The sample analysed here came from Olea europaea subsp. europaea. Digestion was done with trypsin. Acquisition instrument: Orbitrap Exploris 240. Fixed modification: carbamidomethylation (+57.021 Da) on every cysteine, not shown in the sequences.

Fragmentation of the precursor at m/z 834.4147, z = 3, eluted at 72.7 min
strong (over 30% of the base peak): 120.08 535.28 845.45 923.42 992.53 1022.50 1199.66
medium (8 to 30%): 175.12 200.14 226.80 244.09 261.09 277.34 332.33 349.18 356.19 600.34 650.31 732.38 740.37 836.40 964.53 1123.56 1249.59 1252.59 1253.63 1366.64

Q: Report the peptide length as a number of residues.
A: 21 amino acid residues.

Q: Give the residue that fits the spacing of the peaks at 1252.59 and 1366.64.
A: A residue mass of 114.04, that of asparagine (N), matches the observed gap of 114.05.

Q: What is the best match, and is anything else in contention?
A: RPDYISIFMENLVSWDSVSSR, probability 0.99

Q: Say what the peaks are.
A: 923.42 [y8], 992.53 [b8], 845.45 [b7], 1022.50 [y9], 120.08 [immonium F], 535.28 [y5], 1366.64 [b11], 836.40 [y7], 650.31 [y6], 175.12 [y1], 1252.59 [b10], 740.37 [b12(2+)], 1123.56 [b9], 732.38 [b6], 349.18 [y3], 1249.59 [y11], 261.09 [internal ME], 244.09 [internal EN]